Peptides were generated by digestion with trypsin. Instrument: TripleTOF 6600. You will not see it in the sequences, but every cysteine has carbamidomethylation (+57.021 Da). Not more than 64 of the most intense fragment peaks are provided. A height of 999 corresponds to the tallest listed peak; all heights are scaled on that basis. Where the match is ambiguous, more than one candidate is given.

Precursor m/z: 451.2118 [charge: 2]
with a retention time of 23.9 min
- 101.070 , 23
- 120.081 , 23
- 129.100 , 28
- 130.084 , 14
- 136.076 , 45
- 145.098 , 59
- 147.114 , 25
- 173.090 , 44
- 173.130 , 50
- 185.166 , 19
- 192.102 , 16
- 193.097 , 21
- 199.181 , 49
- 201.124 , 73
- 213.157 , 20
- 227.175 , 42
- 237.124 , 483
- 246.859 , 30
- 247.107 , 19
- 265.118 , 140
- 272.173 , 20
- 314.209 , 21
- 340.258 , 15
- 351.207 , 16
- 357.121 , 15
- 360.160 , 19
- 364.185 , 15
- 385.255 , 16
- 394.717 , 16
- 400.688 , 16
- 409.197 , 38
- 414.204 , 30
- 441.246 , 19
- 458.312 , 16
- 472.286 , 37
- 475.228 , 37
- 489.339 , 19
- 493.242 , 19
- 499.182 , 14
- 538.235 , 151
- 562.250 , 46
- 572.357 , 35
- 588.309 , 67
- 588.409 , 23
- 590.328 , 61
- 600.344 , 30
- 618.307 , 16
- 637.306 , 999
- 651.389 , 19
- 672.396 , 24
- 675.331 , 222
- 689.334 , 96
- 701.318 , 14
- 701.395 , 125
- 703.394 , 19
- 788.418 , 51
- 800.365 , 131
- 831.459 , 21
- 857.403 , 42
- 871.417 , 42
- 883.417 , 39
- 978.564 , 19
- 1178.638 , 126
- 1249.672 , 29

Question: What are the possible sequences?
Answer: TYVEMMK
Confidence in the match: 0.99

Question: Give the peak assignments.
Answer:
130.084 → y1-NH3
136.076 → imm Y
147.114 → y1
237.124 → a2
247.107 → b2-H2O
265.118 → b2
360.160 → int. VEM
364.185 → b3
400.688 → y6++
409.197 → y3
538.235 → y4
637.306 → y5
800.365 → y6

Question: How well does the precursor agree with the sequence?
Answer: Theoretical m/z 451.2115; mass error +0.6 ppm.

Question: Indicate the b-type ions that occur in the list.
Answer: b2 and b3.

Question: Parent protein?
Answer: N-alpha-acetyltransferase 15, NatA auxiliary subunit like (CEY00_Acc12591, A0A2R6QZS8), residues 542 to 548; it is shared, with other genes numbering 1.

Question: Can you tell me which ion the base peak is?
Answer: Peak m/z 637.306 -> y5: the last 5 residues (VEMMK), charge 1+.